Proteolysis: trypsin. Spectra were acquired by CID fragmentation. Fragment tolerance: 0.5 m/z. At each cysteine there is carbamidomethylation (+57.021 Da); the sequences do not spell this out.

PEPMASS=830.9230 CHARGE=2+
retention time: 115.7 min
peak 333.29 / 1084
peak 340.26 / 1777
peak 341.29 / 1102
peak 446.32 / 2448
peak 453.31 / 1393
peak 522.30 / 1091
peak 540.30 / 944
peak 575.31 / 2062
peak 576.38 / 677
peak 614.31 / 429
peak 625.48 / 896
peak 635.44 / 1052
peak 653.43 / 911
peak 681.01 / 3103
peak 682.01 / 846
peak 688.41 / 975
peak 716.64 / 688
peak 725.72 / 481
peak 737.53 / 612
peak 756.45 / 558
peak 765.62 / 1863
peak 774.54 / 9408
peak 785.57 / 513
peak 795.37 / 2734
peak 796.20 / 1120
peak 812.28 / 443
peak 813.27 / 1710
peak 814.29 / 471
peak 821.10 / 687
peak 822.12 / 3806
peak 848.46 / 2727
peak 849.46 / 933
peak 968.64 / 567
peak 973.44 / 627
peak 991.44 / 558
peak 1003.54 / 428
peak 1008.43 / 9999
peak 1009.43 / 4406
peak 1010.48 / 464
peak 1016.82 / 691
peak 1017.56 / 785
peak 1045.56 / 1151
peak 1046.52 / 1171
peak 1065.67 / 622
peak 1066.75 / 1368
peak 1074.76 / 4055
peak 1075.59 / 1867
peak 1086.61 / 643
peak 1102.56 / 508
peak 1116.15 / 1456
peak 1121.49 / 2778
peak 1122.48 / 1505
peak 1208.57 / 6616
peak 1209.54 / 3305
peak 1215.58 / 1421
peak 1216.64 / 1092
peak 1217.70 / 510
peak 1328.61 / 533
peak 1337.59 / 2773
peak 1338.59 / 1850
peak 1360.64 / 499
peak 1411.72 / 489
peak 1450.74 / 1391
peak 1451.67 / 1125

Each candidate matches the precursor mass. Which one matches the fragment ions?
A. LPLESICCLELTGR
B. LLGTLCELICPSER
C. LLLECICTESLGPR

Answer: A
Counting the matched b and y ions gives 20 for A, 2 for B and 3 for C.

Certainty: 99%
Assignments:
y3: 333.29
y4: 446.32
y5: 575.31
y6: 688.41
y7: 848.46
y8: 1008.43
y9: 1121.49
y10: 1208.57
y11: 1337.59
y12: 1450.74
y13++: 774.54
b4: 453.31
b5: 540.30
b6: 653.43
b7: 813.27
b8: 973.44
b9: 1086.61
b10: 1215.58
b11: 1328.61
y8-NH3: 991.44
y13-H2O++: 765.62
b5-H2O: 522.30
b6-H2O: 635.44
b7-H2O: 795.37
b12-H2O: 1411.72
a6: 625.48
parent-H2O++: 822.12
y5 isotope: 576.38
b7-H2O isotope: 796.20
b7 isotope: 814.29
y7 isotope: 849.46
y8 isotope: 1009.43
y9 isotope: 1122.48
y10 isotope: 1209.54
b10 isotope: 1216.64
y11 isotope: 1338.59
y12 isotope: 1451.67